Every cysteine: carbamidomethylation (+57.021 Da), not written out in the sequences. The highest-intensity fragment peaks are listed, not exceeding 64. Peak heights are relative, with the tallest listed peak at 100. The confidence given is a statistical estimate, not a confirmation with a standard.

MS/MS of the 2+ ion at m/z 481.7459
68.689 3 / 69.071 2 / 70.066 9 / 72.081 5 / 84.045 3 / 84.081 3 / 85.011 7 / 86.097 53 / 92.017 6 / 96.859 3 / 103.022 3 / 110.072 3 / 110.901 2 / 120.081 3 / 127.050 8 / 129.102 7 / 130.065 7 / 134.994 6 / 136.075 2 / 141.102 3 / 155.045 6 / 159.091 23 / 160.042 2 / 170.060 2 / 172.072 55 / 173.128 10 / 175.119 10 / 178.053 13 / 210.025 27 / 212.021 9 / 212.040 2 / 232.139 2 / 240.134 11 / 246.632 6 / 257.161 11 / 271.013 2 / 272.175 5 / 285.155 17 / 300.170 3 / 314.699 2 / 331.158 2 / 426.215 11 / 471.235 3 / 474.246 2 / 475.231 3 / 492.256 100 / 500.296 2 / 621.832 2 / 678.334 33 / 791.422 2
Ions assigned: 175.119: y1 +R, 232.139: y2 +G, 492.256: y4 +PY, 246.632: y4^2+, 678.334: y5 +W, 791.422: y6 +I, 172.072: b2 +GN, 285.155: b3 +I, 471.235: b4 +W, 474.246: y4-18, 475.231: y4-17, 331.158: y5-17^2+, 155.045: b2-17, 257.161: a3, 272.175: int. IW-28, 300.170: int. IW, 70.066: imm P, 86.097: imm L/I, 136.075: imm Y, 159.091: imm W
Call: GNIWPYGR
How sure: secure, 99%
Formula: C45H63N13O11; Theoretical neutral mass: 961.4770 Da; Share of listed intensity explained: 68%; Backbone bonds with an ion: 5 of 7; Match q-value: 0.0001

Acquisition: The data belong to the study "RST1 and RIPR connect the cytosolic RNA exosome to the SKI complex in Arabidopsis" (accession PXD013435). Sample: Arabidopsis thaliana. Flower buds lysed in Tris/NaCl/Triton buffer; anti-GFP (or anti-HA control) magnetic microbead IP on MACS columns; on-bead elution, trypsin digestion; nanoLC-MS/MS on EASY-nLC 1000 with Q Exactive Plus. Proteolysis: trypsin.